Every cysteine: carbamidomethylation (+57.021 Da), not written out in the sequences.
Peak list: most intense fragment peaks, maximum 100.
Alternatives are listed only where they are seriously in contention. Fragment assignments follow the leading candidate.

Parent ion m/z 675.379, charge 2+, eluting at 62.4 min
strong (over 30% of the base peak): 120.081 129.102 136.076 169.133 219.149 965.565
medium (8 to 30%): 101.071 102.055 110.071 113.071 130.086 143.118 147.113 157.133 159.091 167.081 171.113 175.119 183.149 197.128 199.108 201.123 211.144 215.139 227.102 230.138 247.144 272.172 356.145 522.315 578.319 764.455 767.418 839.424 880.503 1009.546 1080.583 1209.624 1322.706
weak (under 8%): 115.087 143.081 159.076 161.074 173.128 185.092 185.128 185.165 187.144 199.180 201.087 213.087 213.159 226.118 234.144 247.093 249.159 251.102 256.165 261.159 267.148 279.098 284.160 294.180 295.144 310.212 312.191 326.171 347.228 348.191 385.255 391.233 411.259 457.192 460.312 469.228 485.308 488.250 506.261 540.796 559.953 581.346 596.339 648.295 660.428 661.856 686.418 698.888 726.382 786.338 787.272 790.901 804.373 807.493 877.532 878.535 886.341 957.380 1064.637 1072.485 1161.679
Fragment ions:
- 147.113: y1
- 234.144: y2
- 347.228: y3
- 460.312: y4
- 660.428: y6
- 807.493: y7
- 878.535: y8
- 965.565: y9
- 1064.637: y10
- 1161.679: y11
- 581.346: y11²⁺
- 129.102: y1-H2O
- 130.086: y1-NH3
- 161.074: a2
- 284.160: internal PVS
- 348.191: internal FTV
- 120.081: immonium F
Call: GMPVSAFTVILSK - 0.99
PTMs: none
Theoretical neutral mass: 1348.7425 Da
Matched intensity: 26%
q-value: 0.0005
Species: Homo sapiens
Precursor neutral mass: 1348.743 Da
Cleavage: one end was not made by the enzyme
Order taken from the database: G1-M2, T8-V9

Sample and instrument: Cleaved with trypsin. Measurements were performed with Q Exactive HF-X as the instrument.